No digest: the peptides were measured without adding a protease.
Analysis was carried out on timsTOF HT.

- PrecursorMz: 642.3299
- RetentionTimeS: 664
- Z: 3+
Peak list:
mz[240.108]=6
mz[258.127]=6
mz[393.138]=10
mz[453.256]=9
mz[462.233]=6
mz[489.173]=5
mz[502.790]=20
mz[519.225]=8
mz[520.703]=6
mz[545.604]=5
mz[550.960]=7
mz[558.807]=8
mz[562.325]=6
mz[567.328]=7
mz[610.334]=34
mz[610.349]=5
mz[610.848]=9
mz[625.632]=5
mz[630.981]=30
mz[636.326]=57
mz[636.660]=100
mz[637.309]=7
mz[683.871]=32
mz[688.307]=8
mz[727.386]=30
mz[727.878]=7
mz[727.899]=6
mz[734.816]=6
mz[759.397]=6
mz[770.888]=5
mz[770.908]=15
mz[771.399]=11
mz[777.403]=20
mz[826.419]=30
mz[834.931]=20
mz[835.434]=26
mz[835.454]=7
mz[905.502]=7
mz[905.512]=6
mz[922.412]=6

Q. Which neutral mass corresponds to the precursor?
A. The calculation (m/z − 1.00728) × 3 returns 1923.968 Da.

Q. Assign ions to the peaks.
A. 562.325 [y5], 777.403 [y7 +SQ], 905.502 [y8 +K], 453.256 [y8^2], 502.790 [y9^2 +V], 610.334 [y11^2 +SQ], 683.871 [y12^2 +F], 727.386 [y13^2 +S], 770.908 [y14^2 +S], 834.931 [y15^2 +Q], 759.397 [y7-H2O], 826.419 [y15-NH3^2], 688.307 [b6-H2O], 636.326 [parent-H2O^3], 636.660 [parent-NH3^3], 462.233 [int(FSQV)], 835.434 [y15^2 M+1]

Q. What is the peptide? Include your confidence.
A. QQQSSFSQVKSQSSQLK (99%)

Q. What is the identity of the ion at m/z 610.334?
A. Assignment for m/z 610.334: y11^2, i.e. the last 11 residues (SQVKSQSSQLK), charge 2+.